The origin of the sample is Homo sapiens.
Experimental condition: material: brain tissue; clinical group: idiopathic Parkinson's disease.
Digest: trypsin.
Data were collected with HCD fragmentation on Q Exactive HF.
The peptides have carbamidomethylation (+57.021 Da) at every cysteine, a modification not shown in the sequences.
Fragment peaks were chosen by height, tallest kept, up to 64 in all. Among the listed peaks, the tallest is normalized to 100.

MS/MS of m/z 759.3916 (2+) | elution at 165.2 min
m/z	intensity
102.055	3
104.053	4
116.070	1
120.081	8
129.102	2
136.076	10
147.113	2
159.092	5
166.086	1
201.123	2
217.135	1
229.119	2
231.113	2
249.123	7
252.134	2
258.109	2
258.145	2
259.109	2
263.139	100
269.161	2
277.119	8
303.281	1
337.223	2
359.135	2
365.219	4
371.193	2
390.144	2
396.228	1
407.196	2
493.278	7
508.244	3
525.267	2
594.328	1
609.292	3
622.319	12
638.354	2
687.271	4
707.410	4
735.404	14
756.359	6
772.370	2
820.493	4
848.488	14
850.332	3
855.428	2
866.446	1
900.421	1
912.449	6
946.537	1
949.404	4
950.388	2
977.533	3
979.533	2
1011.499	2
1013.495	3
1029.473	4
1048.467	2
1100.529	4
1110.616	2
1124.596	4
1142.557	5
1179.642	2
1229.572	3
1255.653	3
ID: EFMPPGLQELIPF
Reliability: 99%
Other contenders: -
Calculated mass: 1516.7636 Da; Mass error: +3.3 ppm; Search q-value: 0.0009; From protein: Serine--tRNA ligase, cytoplasmic (SARS1, P49591); Residues: 458-470; Organism: Homo sapiens; Measured neutral mass: 1516.769 Da
Labelled peaks:
a(1): 102.055
Imm-M: 104.053
Imm-F: 120.081
y(1): 166.086
a(2): 249.123
int(PPG): 252.134
int(QE): 258.109
b(2)-H2O: 259.109
y(2): 263.139
b(2): 277.119
int(PPGL): 365.219
int(LQE): 371.193
b(3)-H2O: 390.144
int(PPGLQ): 493.278
int(PGLQE): 525.267
int(PPGLQE): 622.319
int(PGLQEL): 638.354
b(7): 772.370
b(8): 900.421
b(9): 1029.473
y(10): 1110.616
b(10): 1142.557